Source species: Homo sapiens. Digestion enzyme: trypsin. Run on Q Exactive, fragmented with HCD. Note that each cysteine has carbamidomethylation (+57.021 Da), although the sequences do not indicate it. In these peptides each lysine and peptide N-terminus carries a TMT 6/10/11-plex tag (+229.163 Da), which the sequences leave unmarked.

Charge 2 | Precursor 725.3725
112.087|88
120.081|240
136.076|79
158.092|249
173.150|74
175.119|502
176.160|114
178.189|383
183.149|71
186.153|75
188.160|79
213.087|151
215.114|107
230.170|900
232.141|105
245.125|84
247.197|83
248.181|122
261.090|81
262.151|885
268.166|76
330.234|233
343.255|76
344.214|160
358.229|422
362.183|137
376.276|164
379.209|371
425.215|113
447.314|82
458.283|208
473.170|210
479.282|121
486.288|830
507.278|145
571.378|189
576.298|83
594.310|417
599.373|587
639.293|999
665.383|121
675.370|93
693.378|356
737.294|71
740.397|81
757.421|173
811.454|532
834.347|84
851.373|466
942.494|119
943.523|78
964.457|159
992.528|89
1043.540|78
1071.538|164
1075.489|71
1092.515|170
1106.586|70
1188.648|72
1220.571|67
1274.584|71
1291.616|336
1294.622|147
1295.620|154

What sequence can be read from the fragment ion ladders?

Precursor: m/z 725.3725; charge: 2+; neutral mass: 1448.730 Da.

The y-ion series, read from the C-terminus, with a start of 19.018 (water plus a proton):
y1 175.119: +156.101 = R
y2 232.141: +57.022 = G
y3 379.209: +147.068 = F
y5 639.293: +260.084 = maybe E + M; order not shown
y7 851.373: +212.080 = maybe D + P; order not shown
y8 964.457: +113.084 = L/I
y9 1092.515: +128.058 = Q
MH+ exceeds the last y ion by 357.22, corresponding to Q with the terminal +229.16

b ions in order from the N-terminus, measured from a proton (1.007):
b1 358.229: +357.222 = Q with the terminal +229.16
b2 486.288: +128.059 = Q
b3 599.373: +113.085 = L/I
b5 811.454: +212.081 = maybe D + P; order not shown
b6 942.494: +131.040 = M
b7 1071.538: +129.044 = E
Spacing between the final b ion and MH+ minus water: 360.19 = an open gap

Together the steps give QQL[212.081]MEFGR, with each open stretch written as its mass. L stands for leucine or isoleucine, which have the same mass.

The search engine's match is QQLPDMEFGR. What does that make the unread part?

Gap 212.081 -> PD (212.080)
Total: 1448.728 Da calculated, 1448.730 Da from the precursor.

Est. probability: 0.99
Fragment matches:
112.087 imm(R-NH3)
120.081 imm(F)
158.092 y1-NH3
175.119 y1
213.087 PD internal
215.114 y2-NH3
230.170 tag ion
232.141 y2
261.090 ME internal
330.234 a1
358.229 b1
362.183 y3-NH3
379.209 y3
473.170 PDME internal
486.288 b2
571.378 a3
599.373 b3
639.293 y5
737.294 y6-NH3
811.454 b5
834.347 y7-NH3
851.373 y7
942.494 b6
964.457 y8
1043.540 a7
1071.538 b7
1075.489 y9-NH3
1092.515 y9